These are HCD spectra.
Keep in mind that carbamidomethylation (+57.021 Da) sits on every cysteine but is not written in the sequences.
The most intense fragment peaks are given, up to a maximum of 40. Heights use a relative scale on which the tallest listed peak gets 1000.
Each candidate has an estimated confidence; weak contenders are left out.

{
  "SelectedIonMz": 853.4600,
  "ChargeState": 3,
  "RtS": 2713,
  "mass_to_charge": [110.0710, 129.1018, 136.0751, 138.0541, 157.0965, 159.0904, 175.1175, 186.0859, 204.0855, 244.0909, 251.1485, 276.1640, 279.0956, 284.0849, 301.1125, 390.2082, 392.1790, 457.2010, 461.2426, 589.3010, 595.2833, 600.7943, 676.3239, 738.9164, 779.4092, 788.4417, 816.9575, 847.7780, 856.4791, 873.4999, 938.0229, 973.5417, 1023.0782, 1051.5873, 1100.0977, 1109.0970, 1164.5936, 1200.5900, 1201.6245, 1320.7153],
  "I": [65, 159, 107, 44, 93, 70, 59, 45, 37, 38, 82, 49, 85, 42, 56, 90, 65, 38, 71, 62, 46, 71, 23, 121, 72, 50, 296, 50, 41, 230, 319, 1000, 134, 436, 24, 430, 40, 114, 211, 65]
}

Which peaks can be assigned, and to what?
{"129.1018": "a2", "157.0965": "b2", "175.1175": "y1", "186.0859": "internal GQ", "244.0909": "internal QD", "301.1125": "internal GQD", "457.2010": "b5", "595.2833": "b7-H2O", "738.9164": "y15++", "788.4417": "y16++", "816.9575": "y17++", "847.7780": "prec-NH3+++", "856.4791": "y8", "873.4999": "y18++", "938.0229": "y19++", "973.5417": "y20++", "1023.0782": "y21++", "1051.5873": "y22++", "1100.0977": "y23-H2O++", "1109.0970": "y23++", "1164.5936": "y24-NH3++", "1201.6245": "y25++", "1320.7153": "y14"}

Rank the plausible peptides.
GVGQDGVAELGVRPGGGPVSVELVGPR
Estimated probability: 99%

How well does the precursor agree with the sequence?
Calc. m/z 853.4610, error -1.2 ppm.

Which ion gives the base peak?
That peak, m/z 973.5417, is y20++: the last 20 residues (AELGVRPGGGPVSVELVGPR), charge 2+.

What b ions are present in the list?
b2 and b5.